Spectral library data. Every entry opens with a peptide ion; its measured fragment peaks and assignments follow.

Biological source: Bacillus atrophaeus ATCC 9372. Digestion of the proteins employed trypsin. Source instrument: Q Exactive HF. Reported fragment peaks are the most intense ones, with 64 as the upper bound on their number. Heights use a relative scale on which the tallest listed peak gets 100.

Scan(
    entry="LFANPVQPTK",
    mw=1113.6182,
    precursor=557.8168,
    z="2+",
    data=[(84.045, 9, "immonium Q-NH3"), (84.081, 14, "immonium K-NH3"), (86.097, 96, "immonium L/I"), (87.056, 4, "immonium N"), (101.071, 10, "immonium Q"), (102.055, 5), (110.071, 18), (120.081, 82, "immonium F"), (120.091, 4), (129.102, 17, "y1-H2O+"), (130.086, 5, "y1-NH3+"), (136.075, 11), (145.097, 4), (147.112, 13, "y1+"), (169.133, 5, "PV-CO internal"), (183.113, 5), (186.087, 9, "AN internal"), (187.144, 58), (191.117, 4, "FA-CO internal"), (197.128, 5, "PV internal"), (201.123, 8), (215.139, 10), (219.112, 7, "FA internal"), (233.164, 100, "a2+"), (247.107, 17), (248.158, 4, "y2+"), (261.159, 57, "b2+"), (265.118, 9), (275.100, 5), (275.208, 5), (304.113, 6), (325.186, 27, "PVQ internal"), (327.202, 4, "y3-H2O+"), (332.196, 14, "b3+"), (333.154, 5, "FAN internal"), (335.199, 16, "y6++"), (340.142, 9), (345.213, 55, "y3+"), (375.147, 4), (375.196, 6), (382.207, 6, "ANPV internal"), (401.217, 6), (439.227, 6, "NPVQ internal"), (446.241, 5, "b4+"), (455.261, 12, "y4-H2O+"), (456.245, 17, "y4-NH3+"), (473.271, 7, "y4+"), (510.268, 4), (525.349, 5), (563.328, 7), (604.321, 6), (627.332, 9), (655.332, 5), (664.380, 22), (669.392, 76, "y6+"), (728.374, 6), (763.444, 12), (783.434, 25, "y7+"), (799.369, 5), (854.472, 49, "y8+"), (865.437, 6), (892.492, 13), (1001.541, 6, "y9+"), (1116.598, 4)]
)
Conf.: near certain, 99%

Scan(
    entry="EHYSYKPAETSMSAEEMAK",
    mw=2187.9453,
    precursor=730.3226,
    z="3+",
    data=[(218.150, 31, "y2+"), (221.102, 52), (249.098, 100, "b2-H2O+"), (267.109, 88, "b2+"), (292.165, 17, "YK internal"), (296.999, 12), (298.138, 18, "PAE internal"), (349.188, 17, "y3+"), (361.197, 15), (412.161, 28, "b3-H2O+"), (430.171, 28, "b3+"), (488.724, 15, "b8++"), (499.189, 22, "b4-H2O+"), (504.283, 15), (607.274, 15, "y5+"), (617.947, 15), (644.243, 25), (662.252, 24, "b5-H2O+"), (678.309, 20, "y6+"), (682.295, 14, "y13-H2O++"), (691.299, 20, "y13++"), (699.308, 19), (704.300, 15, "b12-NH3++"), (709.317, 23), (711.861, 17), (717.332, 13), (720.858, 28), (724.311, 14, "precursor-H2O+++"), (765.338, 67, "y7+"), (880.397, 20, "y16++"), (896.382, 22, "y8+"), (961.488, 17), (961.926, 33, "y17++"), (962.442, 40), (983.412, 49, "y9+"), (985.431, 16), (1072.538, 17), (1084.454, 38, "y10+"), (1213.496, 20, "y11+"), (1284.526, 20, "y12+"), (1381.593, 72, "y13+")]
)
Conf.: near certain, 99%

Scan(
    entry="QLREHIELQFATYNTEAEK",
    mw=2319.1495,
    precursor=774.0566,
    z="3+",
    data=[(178.133, 14), (191.848, 15), (223.155, 25, "HI-CO internal"), (227.011, 15), (251.149, 39, "HI internal"), (260.039, 20), (299.137, 17), (332.680, 18, "b5++"), (380.711, 18, "b6-NH3++"), (389.226, 16, "b6++"), (445.234, 32, "b7-NH3++"), (453.742, 100, "b7++"), (501.778, 26, "b8-NH3++"), (510.282, 67, "b8++"), (536.292, 16, "LREH internal"), (537.289, 22), (560.314, 22), (565.304, 24, "b9-H2O++"), (574.316, 81, "b9++"), (647.849, 44, "b10++"), (648.341, 21), (664.352, 65, "b5+"), (691.317, 28, "y6+"), (752.359, 17), (777.436, 28, "b6+"), (794.066, 18), (854.382, 39, "y7+"), (855.399, 27), (906.479, 40, "b7+"), (907.456, 18), (955.435, 82, "y8+"), (1019.564, 26, "b8+"), (1026.476, 72, "y9+"), (1050.943, 17), (1147.632, 21, "b9+"), (1173.536, 57, "y10+"), (1284.573, 19, "y11-NH3+")]
)
Conf.: near certain, 98%